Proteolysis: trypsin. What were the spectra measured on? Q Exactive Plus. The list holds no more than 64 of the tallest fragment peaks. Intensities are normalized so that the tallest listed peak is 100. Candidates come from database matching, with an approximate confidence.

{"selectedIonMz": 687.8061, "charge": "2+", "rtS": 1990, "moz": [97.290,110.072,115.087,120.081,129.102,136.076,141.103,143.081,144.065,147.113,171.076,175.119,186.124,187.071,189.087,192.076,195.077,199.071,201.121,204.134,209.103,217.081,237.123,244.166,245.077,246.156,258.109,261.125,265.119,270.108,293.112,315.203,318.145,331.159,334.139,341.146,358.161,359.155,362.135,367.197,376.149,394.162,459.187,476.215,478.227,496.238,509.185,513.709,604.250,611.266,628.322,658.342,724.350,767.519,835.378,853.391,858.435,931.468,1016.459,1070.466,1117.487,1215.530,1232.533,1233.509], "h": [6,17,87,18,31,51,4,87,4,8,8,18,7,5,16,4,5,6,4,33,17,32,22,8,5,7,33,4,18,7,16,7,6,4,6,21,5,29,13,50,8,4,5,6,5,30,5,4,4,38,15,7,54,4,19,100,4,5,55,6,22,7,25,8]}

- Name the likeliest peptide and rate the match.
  {"AADTYELDEYGK": "99%"}

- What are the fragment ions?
  853.39 y7, 143.08 b2, 115.09 a2, 1016.46 y8, 724.35 y6, 136.08 immonium Y, 367.20 y3, 611.27 y5, 258.11 b3, 204.13 y2, 217.08 internal DT, 129.10 y1-18, 496.24 y4, 359.16 b4, 1232.53 y10, 237.12 internal TY-28, 341.15 b4-18, 835.38 y7-18, 265.12 internal TY, 189.09 internal DT-28, 293.11 internal YE, 147.11 y1, 376.15 internal TYE-18, 186.12 y2-18, 199.07 internal DT-18, 245.08 internal DE, 187.07 internal AD, 509.19 internal DTYE, 478.23 y4-18, 358.16 internal ELD, 394.16 internal TYE, 331.16 a4

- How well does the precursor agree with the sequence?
  Calculated m/z: 687.8066; error: -0.8 ppm.

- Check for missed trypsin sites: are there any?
  None.

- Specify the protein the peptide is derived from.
  Putative SNAP protein (Soluble N-ethylmaleimide-sensitive factor Attachment Protein) (TGGT1_218760, A0A125YYE8), residues 166 to 177.

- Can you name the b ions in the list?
  b2, b3 and b4.